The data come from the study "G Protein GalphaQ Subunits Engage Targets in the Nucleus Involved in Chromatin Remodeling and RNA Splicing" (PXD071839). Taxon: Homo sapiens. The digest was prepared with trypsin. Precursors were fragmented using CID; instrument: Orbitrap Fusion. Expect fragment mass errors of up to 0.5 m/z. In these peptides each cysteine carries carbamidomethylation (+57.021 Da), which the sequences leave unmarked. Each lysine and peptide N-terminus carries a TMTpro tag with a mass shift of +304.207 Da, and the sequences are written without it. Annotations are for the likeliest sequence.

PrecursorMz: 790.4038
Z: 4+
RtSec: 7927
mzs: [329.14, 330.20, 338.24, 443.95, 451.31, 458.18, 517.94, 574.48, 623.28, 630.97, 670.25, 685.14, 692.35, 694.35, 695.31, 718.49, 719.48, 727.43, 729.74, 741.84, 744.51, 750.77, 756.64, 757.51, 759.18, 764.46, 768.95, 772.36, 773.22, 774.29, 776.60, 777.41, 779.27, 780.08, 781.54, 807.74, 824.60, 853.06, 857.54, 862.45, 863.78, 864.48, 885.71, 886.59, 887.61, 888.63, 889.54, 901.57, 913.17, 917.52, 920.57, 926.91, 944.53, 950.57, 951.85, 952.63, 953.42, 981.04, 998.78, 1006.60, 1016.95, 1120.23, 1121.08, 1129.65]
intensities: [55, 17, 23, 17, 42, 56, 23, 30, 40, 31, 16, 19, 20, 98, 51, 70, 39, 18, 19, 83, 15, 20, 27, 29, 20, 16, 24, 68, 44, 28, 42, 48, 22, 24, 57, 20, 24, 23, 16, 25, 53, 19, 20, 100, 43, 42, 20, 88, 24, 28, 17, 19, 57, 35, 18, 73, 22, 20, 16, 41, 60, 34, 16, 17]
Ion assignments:
- 329.14: y3+ +PGR
- 458.18: y4+ +E
- 670.25: y6+ +VL
- 692.35: y14++
- 756.64: y16++ +GA
- 885.71: y18++ +EE
- 1006.60: y20++ +LE
- 1120.23: y23++ +GGL
- 920.57: b7+
- 853.06: b15++
- 952.63: b18++ +AGA
- 981.04: b19++ +G
- 1016.95: b20++ +A
- 1129.65: b10-H2O+
Call: ESAASGLGGLLEEEGAGAGAAQEEVLEPGR
Est. probability: 90%
Modified residues: only the fixed ones
Monoisotopic mass: 3157.5700 Da
Explained intensity: 21%
Cleavages seen: 12 of 29
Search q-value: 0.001
Protein's organism: Homo sapiens
Neutral mass: 3157.586 Da